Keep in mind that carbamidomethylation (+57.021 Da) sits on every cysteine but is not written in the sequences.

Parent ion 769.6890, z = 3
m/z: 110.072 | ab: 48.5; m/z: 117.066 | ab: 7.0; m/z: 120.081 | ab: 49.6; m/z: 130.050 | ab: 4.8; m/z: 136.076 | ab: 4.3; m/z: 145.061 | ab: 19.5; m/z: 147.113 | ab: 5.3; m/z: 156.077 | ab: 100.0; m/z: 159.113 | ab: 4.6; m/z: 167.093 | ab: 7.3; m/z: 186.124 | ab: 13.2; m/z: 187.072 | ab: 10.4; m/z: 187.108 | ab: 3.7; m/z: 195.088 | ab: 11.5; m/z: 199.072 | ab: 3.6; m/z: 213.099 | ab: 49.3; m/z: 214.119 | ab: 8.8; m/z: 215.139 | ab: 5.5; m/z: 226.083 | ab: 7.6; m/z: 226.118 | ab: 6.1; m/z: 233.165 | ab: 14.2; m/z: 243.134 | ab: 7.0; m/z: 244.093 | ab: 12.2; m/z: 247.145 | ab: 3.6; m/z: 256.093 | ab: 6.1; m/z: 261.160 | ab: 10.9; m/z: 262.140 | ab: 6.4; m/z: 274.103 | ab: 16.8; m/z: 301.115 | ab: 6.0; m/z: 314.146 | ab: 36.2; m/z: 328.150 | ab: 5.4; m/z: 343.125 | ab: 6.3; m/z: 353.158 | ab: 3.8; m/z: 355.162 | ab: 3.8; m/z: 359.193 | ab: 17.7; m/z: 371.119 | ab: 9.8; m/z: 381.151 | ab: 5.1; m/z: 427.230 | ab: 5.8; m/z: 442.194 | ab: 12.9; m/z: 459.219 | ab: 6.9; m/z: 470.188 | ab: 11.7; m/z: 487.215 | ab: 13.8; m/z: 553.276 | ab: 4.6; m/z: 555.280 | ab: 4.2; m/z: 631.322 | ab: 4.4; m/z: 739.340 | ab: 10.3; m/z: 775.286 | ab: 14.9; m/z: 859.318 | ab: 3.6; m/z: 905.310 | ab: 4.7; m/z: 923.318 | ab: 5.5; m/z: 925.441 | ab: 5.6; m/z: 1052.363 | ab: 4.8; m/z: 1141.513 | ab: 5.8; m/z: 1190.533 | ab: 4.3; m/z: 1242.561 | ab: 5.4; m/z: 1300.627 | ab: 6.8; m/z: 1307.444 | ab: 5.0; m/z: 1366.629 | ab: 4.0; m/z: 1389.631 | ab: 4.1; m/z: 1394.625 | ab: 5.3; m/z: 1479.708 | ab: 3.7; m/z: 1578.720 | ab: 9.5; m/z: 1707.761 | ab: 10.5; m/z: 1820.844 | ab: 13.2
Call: SGENVIEYDVSRPDDGFITGH, high, 99%
Intensity explained: 73%; Measured neutral mass: 2306.045 Da
Peak labels: {"y_1+": 156.077, "imm. F": 120.081, "y_2+": 213.099, "imm. H": 110.072, "y_3+": 314.146, "b_2+": 145.061, "b_3+": 274.103, "internal-FI-CO": 233.165, "b_5+": 487.215, "y_16+": 1820.844, "internal-EN": 244.093, "b_5-NH3+": 470.188, "y_2-H2O+": 195.088, "internal-FI": 261.160, "y_15+": 1707.761, "internal-GE": 187.072, "b_4-NH3+": 371.119, "y_14+": 1578.720, "y_4++": 214.119, "internal-EN-H2O": 226.083, "internal-IE": 243.134, "a_2+": 117.066, "a_5+": 459.219, "y_12+": 1300.627, "b_3-H2O+": 256.093, "internal-GEN": 301.115, "y_4+": 427.230, "internal-IT": 215.139, "internal-VS-CO": 159.113, "y_6+": 631.322, "imm. Y": 136.076, "internal-VS": 187.108}

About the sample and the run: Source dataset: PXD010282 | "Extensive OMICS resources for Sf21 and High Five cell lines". The study covers Spodoptera frugiperda and Trichoplusia ni. Sample details: strain: Sf21; material: cells; extract: tryptic peptides, high pH reversed-phase prefractionated; method: MaxQuant Andromeda peak list, HCD FTMS. The sample was digested using trypsin. Charge deconvolution was applied to those fragments whose charge was readable.